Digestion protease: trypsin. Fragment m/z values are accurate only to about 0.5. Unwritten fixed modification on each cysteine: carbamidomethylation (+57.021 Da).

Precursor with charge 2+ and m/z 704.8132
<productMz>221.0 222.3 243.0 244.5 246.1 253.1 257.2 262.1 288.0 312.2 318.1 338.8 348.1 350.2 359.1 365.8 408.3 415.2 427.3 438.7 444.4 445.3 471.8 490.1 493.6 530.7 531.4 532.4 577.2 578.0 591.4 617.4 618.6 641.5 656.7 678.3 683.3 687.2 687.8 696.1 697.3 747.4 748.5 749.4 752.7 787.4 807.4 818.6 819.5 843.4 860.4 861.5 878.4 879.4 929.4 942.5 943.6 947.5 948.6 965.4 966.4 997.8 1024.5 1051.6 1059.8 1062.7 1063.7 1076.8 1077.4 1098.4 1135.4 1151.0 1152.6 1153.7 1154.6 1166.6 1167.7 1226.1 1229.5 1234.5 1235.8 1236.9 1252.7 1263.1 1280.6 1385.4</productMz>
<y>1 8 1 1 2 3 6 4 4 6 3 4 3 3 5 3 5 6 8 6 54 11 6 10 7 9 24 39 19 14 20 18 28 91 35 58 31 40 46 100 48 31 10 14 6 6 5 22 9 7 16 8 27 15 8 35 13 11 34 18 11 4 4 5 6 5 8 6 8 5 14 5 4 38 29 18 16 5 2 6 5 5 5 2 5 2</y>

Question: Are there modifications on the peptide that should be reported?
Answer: The answer is no.

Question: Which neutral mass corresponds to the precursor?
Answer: 1407.612 Da [(m/z − 1.00728) × 2].

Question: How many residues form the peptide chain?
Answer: The peptide has 14 residues.

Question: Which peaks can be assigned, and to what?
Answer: 444.4 [y4+], 531.4 [y5+], 747.4 [y7+], 818.6 [y8+], 947.5 [y9+], 591.4 [b6+], 749.4 [b8+], 878.4 [b9+], 965.4 [b10+], 1234.5 [b13+], 427.3 [y4-NH3+], 860.4 [b9-H2O+], 696.1 [precursor-H2O++], 445.3 [y4+ isotope], 748.5 [y7+ isotope], 819.5 [y8+ isotope], 861.5 [b9-H2O+ isotope], 879.4 [b9+ isotope], 966.4 [b10+ isotope]

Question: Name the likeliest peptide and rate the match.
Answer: SASSEEASESPTAR (99%)

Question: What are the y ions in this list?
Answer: y4, y5, y7, y8 and y9.

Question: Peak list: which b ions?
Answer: b6, b8, b9, b10 and b13.